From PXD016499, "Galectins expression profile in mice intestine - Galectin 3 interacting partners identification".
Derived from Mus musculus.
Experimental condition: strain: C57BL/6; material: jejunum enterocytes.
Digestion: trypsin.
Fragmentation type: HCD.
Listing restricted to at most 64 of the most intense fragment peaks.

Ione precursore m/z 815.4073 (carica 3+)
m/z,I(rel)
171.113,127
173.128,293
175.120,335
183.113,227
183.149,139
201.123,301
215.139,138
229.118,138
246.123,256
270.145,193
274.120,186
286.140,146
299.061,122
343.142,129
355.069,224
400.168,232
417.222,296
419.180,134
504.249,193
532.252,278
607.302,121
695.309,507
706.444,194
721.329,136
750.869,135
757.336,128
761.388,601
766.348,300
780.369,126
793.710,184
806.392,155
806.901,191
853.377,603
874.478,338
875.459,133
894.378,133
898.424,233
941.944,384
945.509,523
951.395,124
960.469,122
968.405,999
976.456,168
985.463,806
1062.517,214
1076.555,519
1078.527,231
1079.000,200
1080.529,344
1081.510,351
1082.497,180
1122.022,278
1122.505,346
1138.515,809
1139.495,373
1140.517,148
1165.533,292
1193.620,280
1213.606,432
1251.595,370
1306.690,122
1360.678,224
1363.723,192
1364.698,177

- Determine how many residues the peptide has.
  Peptide length = 21 residues.

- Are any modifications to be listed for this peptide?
  No reportable modification.

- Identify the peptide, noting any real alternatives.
  KYPYVEVNSILGIDSAYDQNR (99%)

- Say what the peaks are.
  * 175.120 = y1
* 286.140 = internal-GID
* 417.222 = y3
* 532.252 = y4
* 695.309 = y5
* 766.348 = y6
* 853.377 = y7
* 875.459 = b16++
* 951.395 = y8-NH3
* 968.405 = y8
* 1062.517 = b9-H2O
* 1078.527 = b19++
* 1080.529 = b9
* 1081.510 = y9
* 1138.515 = y10
* 1193.620 = b10
* 1251.595 = y11
* 1306.690 = b11
* 1363.723 = b12
* 1364.698 = y12
Likely interfering peptide: ISSWSSGNTYFHMALGSLGQGSR [z=3] - b2 201.123, y5 504.249, y8 761.388, y9 874.478, y10 945.509, y11 1076.555, y12 1213.606, y13 1360.678